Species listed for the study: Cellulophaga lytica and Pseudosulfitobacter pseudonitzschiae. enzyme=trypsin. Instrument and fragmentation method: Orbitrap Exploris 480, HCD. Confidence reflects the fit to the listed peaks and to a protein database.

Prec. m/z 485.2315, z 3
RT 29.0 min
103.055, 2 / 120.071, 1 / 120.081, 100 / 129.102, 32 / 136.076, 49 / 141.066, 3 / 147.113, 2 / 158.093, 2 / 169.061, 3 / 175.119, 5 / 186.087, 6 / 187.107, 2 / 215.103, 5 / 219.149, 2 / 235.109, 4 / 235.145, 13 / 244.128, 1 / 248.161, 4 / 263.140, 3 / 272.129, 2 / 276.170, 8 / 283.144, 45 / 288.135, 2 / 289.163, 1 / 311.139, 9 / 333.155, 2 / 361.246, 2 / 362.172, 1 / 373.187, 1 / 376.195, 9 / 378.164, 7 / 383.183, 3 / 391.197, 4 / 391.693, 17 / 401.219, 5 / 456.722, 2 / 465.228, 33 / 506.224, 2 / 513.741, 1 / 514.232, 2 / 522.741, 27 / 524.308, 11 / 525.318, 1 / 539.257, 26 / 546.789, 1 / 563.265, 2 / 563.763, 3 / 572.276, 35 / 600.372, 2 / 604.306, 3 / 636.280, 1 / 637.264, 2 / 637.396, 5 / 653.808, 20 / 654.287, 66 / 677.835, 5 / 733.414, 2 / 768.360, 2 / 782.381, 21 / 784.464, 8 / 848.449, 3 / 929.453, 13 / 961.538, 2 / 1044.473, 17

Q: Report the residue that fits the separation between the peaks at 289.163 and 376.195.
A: The gap is 87.032, which matches serine (S), residue mass 87.032.

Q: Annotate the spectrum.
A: 175.119: y1 +R, 289.163: y2 +N, 376.195: y3 +S, 539.257: y4 +Y, 654.287: y5 +D, 782.381: y6 +K, 391.693: y6++, 929.453: y7 +F, 465.228: y7++, 1044.473: y8 +D, 522.741: y8++, 572.276: y9++ +V, 653.808: y10++ +Y, 311.139: b2 +FY, 158.093: y1-NH3, 636.280: y5-H2O, 637.264: y5-NH3, 383.183: y6-NH3++, 513.741: y8-H2O++, 514.232: y8-NH3++, 563.265: y9-H2O++, 563.763: y9-NH3++, 283.144: a2, 187.107: int. VD-CO, 215.103: int. VD, 235.145: int. YV-CO, 244.128: int. KD, 263.140: int. YV, 276.170: int. FK, 362.172: int. VDF, 378.164: int. YVD, 391.197: int. DFK, 506.224: int. DFKD, 120.081: immonium F, 136.076: immonium Y

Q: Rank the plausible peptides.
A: {"FYVDFKDYSNR": "secure"}

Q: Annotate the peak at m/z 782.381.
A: For m/z 782.381, the assignment is y6: the last 6 residues (KDYSNR), charge 1+.

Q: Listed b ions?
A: b2.